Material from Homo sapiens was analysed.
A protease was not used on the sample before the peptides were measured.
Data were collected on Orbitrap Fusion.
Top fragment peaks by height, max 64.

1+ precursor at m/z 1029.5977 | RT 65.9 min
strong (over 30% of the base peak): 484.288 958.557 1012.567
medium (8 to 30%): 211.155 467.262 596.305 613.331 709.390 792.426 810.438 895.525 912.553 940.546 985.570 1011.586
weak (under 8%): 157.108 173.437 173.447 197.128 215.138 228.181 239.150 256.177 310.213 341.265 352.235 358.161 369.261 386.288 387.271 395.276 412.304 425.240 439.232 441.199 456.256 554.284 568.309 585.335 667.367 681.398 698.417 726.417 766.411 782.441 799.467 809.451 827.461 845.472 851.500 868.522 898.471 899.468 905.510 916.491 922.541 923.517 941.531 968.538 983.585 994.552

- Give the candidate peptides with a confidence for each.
  1. RVLDELTLA [99%]

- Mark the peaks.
    256.177 b2+
  369.261 b3+
  484.288 b4+
  613.331 b5+
  726.417 b6+
  827.461 b7+
  940.546 b8+
  467.262 b4-NH3+
  596.305 b5-NH3+
  709.390 b6-NH3+
  809.451 b7-H2O+
  810.438 b7-NH3+
  922.541 b8-H2O+
  923.517 b8-NH3+
  228.181 a2+
  341.265 a3+
  585.335 a5+
  698.417 a6+
  799.467 a7+
  912.553 a8+
  1011.586 parent-H2O+
  1012.567 parent-NH3+
  197.128 int(LT-H2O)
  215.138 int(LT)
  358.161 int(LDE)

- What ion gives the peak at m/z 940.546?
  What appears at m/z 940.546 is b8+, namely the first 8 residues (RVLDELTL), charge 1+.

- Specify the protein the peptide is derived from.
  Keratin, type I cytoskeletal 14 (KRT14, P02533), residues 223 to 231; number of other genes with the same peptide: 4.

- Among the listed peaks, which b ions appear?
  b2, b3, b4, b5, b6, b7 and b8.